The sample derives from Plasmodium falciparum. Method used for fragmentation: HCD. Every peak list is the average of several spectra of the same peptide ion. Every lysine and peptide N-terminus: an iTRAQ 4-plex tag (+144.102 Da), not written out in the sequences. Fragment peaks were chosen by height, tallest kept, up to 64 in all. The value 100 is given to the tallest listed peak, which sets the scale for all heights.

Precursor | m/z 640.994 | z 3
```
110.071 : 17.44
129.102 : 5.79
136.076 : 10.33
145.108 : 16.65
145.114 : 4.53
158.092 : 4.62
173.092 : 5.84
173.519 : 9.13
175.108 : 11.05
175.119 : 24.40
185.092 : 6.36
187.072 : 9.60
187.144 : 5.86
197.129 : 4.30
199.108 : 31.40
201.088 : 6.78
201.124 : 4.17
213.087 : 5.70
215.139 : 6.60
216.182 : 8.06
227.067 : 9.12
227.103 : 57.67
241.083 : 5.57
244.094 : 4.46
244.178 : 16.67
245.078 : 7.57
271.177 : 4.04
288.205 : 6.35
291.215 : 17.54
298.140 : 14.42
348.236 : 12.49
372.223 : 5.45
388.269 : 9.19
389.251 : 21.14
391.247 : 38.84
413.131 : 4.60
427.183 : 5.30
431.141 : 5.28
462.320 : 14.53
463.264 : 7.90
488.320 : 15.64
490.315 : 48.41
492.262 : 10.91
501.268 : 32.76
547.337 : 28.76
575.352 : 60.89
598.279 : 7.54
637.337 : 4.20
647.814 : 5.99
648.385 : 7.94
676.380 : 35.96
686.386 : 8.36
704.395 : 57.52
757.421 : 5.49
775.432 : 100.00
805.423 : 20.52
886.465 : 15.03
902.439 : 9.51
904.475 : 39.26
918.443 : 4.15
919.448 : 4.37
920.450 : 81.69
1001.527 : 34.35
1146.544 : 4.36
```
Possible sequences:
- VFVGEEDPEAESVTLR	very high
Formula: C81[13C]3H133N20[15N]O30 | Intensity explained: 87% | Bond coverage: 15 of 15 | Residues whose order the peaks leave open: none
Marked peaks: tag ion at 145.108, y(1)-NH3 at 158.092, internal EA-CO at 173.092, y(1) at 175.119, internal DP-CO at 185.092, internal GE at 187.072, internal TL-CO at 187.144, internal TL-H2O at 197.129, internal PE-CO at 199.108, internal EA at 201.088, internal VT at 201.124, internal DP at 213.087, internal TL at 215.139, a(1) at 216.182, internal ED-H2O at 227.067, internal PE at 227.103, b(1) at 244.178, internal ED at 245.078, y(2)-NH3 at 271.177, y(2) at 288.205, internal PEA at 298.140, y(3)-NH3 at 372.223, y(3) at 389.251, b(2) at 391.247, internal PEAE at 427.183, internal GEED at 431.141, a(3) at 462.320, y(4) at 488.320, b(3) at 490.315, y(9)-H2O 2+ at 492.262, y(9) 2+ at 501.268, b(4) at 547.337, y(5) at 575.352, a(5) at 648.385, b(5) at 676.380, y(6)-H2O at 686.386, y(6) at 704.395, y(7)-H2O at 757.421, y(7) at 775.432, b(6) at 805.423, y(8)-H2O at 886.465, b(7)-H2O at 902.439, y(8) at 904.475, b(7) at 920.450, y(9) at 1001.527, b(9) at 1146.544